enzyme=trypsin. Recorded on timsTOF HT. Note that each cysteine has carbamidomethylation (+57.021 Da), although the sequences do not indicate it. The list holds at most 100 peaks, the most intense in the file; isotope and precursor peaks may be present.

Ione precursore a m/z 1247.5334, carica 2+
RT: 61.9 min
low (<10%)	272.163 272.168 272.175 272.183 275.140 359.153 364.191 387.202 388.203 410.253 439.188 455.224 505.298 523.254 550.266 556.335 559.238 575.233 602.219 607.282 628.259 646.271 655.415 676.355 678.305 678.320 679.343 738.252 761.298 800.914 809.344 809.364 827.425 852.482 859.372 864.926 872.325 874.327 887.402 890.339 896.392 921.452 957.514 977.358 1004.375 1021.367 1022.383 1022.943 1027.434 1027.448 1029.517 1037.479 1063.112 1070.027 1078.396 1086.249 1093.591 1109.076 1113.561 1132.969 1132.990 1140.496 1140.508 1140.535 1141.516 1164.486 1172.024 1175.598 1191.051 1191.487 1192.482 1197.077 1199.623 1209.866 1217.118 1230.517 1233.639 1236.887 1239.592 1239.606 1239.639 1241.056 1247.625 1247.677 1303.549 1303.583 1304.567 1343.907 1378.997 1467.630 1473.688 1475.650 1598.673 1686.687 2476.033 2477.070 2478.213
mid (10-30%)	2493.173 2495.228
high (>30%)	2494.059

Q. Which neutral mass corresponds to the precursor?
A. Applying (m/z − 1.00728) × 2 yields 2493.052 Da.

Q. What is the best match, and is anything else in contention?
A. TQESEADEMGLYLMSMAGYDPR [99%]

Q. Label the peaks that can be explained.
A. 272.17 y2, 359.15 b3, 387.20 y3, 388.20 y3 isotope, 550.27 y4, 575.23 b5, 607.28 y5, 628.26 b6-H2O, 646.27 b6, 678.32 y6, 761.30 b7, 809.36 y7, 872.33 b8-H2O, 890.34 b8, 896.39 y8, 1021.37 b9, 1027.43 y9, 1078.40 b10, 1132.99 y20^2+, 1140.54 y10, 1191.49 b11, 1192.48 b11 isotope, 1303.58 y11, 1467.63 b13, 1473.69 y13, 1598.67 b14, 2494.06 precursor

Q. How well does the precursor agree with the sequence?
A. The m/z calculates to 1247.5322, so the error is +1.0 ppm.

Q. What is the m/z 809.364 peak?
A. The peak at m/z 809.364 is the ion y7, which here means the last 7 residues (MAGYDPR), charge 1+.

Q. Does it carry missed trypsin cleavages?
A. Zero missed sites.

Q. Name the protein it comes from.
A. M48 family peptidase (D1632_01160, A0A3M7LD31), residues 194 to 215; it is shared, with other genes numbering 1.